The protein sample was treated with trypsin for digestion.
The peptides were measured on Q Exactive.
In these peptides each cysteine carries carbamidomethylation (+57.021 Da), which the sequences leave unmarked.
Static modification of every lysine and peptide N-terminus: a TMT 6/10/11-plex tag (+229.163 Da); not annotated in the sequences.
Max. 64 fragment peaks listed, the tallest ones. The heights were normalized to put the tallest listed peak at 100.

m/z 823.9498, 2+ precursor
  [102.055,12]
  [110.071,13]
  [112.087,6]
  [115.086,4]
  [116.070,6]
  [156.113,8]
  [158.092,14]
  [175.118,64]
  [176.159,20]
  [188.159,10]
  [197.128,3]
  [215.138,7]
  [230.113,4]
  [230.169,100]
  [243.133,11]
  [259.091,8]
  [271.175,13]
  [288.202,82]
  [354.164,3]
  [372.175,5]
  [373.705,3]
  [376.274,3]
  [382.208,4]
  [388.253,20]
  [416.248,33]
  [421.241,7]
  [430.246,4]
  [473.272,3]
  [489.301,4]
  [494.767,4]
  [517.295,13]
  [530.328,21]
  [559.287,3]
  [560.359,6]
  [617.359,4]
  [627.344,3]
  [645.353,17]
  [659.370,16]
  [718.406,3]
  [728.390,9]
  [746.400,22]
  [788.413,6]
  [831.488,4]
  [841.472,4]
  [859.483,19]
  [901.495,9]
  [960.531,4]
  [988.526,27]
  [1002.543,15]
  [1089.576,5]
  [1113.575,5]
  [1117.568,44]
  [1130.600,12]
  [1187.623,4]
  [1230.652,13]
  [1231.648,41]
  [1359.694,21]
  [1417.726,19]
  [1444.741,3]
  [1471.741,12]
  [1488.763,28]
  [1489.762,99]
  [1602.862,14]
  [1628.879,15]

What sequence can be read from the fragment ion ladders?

Precursor: m/z 823.9498; charge: 2+; neutral mass: 1645.885 Da.

Stepping through the y ions from the C-terminus, beginning from water plus a proton (19.018):
y1 175.118: +156.100 = R
y2 288.202: +113.084 = L/I
y4 530.328: +242.126 = possibly E + L/I
y5 659.370: +129.042 = E
y6 788.413: +129.043 = E
y7 901.495: +113.082 = L/I
y8 1002.543: +101.048 = T
y9 1130.600: +128.057 = Q
y10 1231.648: +101.048 = T
Going from the last y ion to the whole peptide (MH+): 415.24 = W with the terminal +229.16

b ladder as read from the N-terminus, with a proton (1.007) as the base:
b1 416.248: +415.241 = W with the terminal +229.16
b2 517.295: +101.047 = T
b3 645.353: +128.058 = Q
b4 746.400: +101.047 = T
b5 859.483: +113.083 = L/I
b6 988.526: +129.043 = E
b7 1117.568: +129.042 = E
b8 1230.652: +113.084 = L/I
b9 1359.694: +129.042 = E
Going from the last b ion to the whole peptide (MH+ minus water): 269.19 = possibly L/I + R

WTQTLEEIELR is the matched peptide, and its calculated mass is 1645.888 Da. The ladders do not distinguish L from I.

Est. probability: 99%
Interpreted peaks: imm E = 102.06; imm R-NH3 = 112.09; y1-NH3 = 158.09; y1 = 175.12; int TL-H2O = 197.13; int TL = 215.14; int TQ = 230.11; intact tag = 230.17; int LE = 243.13; int EE = 259.09; y2-NH3 = 271.18; y2 = 288.20; int LEE-H2O = 354.16; int LEE = 372.18; a1 = 388.25; b1 = 416.25; a2 = 489.30; b2 = 517.30; y4 = 530.33; a3 = 617.36; b3-H2O = 627.34; b3 = 645.35; y5 = 659.37; a4 = 718.41; b4-H2O = 728.39; b4 = 746.40; y6 = 788.41; a5 = 831.49; b5-H2O = 841.47; b5 = 859.48; y7 = 901.50; a6 = 960.53; b6 = 988.53; y8 = 1002.54; a7 = 1089.58; y9-NH3 = 1113.58; b7 = 1117.57; y9 = 1130.60; b8 = 1230.65; y10 = 1231.65; b9 = 1359.69